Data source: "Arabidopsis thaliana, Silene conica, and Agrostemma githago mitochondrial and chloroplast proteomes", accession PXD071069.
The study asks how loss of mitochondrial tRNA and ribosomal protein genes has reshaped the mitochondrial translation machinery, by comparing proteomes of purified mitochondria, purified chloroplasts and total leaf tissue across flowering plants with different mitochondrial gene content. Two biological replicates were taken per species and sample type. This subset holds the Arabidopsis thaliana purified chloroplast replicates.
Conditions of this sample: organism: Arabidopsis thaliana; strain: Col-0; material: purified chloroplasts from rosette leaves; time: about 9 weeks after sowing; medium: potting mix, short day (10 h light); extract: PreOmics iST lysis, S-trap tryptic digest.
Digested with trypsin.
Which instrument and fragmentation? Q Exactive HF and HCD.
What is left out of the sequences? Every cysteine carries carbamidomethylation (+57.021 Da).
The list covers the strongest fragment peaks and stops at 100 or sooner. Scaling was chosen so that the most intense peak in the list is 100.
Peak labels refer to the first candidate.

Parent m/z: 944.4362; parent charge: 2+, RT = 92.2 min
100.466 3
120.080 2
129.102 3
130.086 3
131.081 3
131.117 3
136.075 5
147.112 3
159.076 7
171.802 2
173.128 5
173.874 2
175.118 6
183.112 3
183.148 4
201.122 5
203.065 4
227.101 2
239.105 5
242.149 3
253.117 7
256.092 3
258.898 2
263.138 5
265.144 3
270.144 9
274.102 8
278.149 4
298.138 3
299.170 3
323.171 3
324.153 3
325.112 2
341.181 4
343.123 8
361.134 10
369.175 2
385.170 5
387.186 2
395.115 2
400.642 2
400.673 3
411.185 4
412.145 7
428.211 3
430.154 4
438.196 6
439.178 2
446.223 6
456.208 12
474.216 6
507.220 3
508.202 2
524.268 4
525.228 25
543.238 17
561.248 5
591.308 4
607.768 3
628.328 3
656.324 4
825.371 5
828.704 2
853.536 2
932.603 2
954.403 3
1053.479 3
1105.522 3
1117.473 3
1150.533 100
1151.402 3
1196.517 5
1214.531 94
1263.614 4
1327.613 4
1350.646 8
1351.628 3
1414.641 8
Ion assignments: 175.118 is y1; 591.308 is y5; 825.371 is y7; 1117.473 is y9; 1214.531 is y10; 607.768 is y10(2+); 1327.613 is y11; 1414.641 is y12; 159.076 is b2; 274.102 is b3; 361.134 is b4; 474.216 is b5; 561.248 is b6; 1053.479 is y9-64; 1150.533 is y10-64; 1196.517 is y10-18; 1263.614 is y11-64; 1350.646 is y12-64; 256.092 is b3-18; 343.123 is b4-18; 456.208 is b5-18; 543.238 is b6-18; 656.324 is b7-18; 131.081 is a2; 446.223 is a5; 173.128 is internal SL-28; 183.112 is internal SL-18; 201.122 is internal SL; 203.065 is internal DS; 387.186 is internal ADSL; 136.075 is imm(Y)
ID: SADSLSIPYESM[Oxidation]LSSER 99%
Modified residues: oxidation on M12; Chemical formula: C78H126N20O32S; Error: +0.6 ppm; Intensity explained: 67%; Cleavages seen: 10 of 16; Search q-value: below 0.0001; Precursor neutral mass: 1886.858 Da; Order not shown by the fragments: S1-A2, Y9-E10, S11-M12, L13-E16